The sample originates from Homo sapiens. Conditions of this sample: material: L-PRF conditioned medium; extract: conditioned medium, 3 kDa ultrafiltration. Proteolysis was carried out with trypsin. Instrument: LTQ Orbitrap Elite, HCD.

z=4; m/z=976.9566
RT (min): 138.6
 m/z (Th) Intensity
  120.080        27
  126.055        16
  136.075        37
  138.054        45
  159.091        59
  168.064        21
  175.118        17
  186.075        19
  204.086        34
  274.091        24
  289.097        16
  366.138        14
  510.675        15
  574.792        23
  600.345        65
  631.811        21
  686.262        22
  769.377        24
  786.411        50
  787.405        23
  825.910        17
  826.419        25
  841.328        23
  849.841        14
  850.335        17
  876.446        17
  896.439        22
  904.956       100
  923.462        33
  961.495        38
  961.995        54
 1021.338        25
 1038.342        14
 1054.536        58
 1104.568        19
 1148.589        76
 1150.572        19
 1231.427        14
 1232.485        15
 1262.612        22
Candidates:
#1 QC[Carbamidomethyl]FSSC[Carbamidomethyl]HMPLTGYEVWLGTLFQNPQHGEPSLQR, probability 0.90
PTMs: carbamidomethylation on C2 and carbamidomethylation on C6 | Calculated mass: 3903.7920 Da | Mass error: +1.4 ppm | Explained intensity: 76% | Residues whose order the peaks leave open: Q1-C2, F3-M8, P9-E14, F21-Q22, P24-Q25, G27-E28, P29-Q32
Assignments: y16^2 at 904.956, y10 at 1148.589, y5 at 600.345, imm(W) at 159.091, y18^2 at 1054.536, y17^2 iso1 at 961.995, y7 at 786.411, y17^2 at 961.495, imm(Y) at 136.075, y8 at 923.462, imm(F) at 120.080, y14^2 iso1 at 826.419, b8-17 at 1021.338, y13^2 at 769.377, b14-17^2 at 841.328, y10^2 at 574.792, y16-17^2 at 896.439, y11 at 1262.612, y11^2 at 631.811, y14^2 at 825.910, y15^2 at 876.446, b14^2 iso1 at 850.335, y1 at 175.118, b2 at 289.097, b8-18^2 at 510.675, b8 at 1038.342, b14^2 at 849.841